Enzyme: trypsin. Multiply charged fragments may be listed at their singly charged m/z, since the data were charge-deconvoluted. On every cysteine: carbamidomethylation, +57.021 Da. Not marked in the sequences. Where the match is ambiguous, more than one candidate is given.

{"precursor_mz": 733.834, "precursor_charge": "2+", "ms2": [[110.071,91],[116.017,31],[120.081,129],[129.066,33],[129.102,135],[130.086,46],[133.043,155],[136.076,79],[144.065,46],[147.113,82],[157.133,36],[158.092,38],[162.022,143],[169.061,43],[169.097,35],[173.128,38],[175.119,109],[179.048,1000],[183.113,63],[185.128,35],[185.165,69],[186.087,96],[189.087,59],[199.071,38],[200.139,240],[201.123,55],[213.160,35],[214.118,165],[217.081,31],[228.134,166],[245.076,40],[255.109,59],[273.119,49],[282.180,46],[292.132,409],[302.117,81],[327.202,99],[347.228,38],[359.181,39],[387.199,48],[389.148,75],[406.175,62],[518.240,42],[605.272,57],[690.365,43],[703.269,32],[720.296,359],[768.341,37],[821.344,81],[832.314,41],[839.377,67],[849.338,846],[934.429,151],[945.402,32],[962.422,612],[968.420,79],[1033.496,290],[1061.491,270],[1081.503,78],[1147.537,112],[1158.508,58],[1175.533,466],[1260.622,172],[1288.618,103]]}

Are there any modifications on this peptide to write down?
Modifications to report: none.

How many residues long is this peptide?
Its length is 12 residues.

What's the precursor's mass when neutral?
That works out to 1465.653 Da: (m/z − 1.00728) × 2.

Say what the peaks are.
179.05 (y1), 292.13 (y2), 406.18 (y3), 387.20 (b3), 518.24 (b4), 605.27 (b5), 720.30 (b6), 849.34 (b7), 962.42 (b8), 1061.49 (b9), 1175.53 (b10), 1288.62 (b11), 389.15 (y3-17), 703.27 (b6-17), 832.31 (b7-17), 945.40 (b8-17), 1158.51 (b10-17), 821.34 (a7), 934.43 (a8), 1033.50 (a9), 1147.54 (a10), 1260.62 (a11), 185.17 (internal IV-28), 200.14 (internal NL-28), 213.16 (internal IV), 214.12 (internal VN), 217.08 (internal DE-28), 228.13 (internal NL), 245.08 (internal DE), 327.20 (internal IVN), 133.04 (immonium C(cam))

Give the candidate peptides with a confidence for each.
RTEMSDEIVNLC (99%)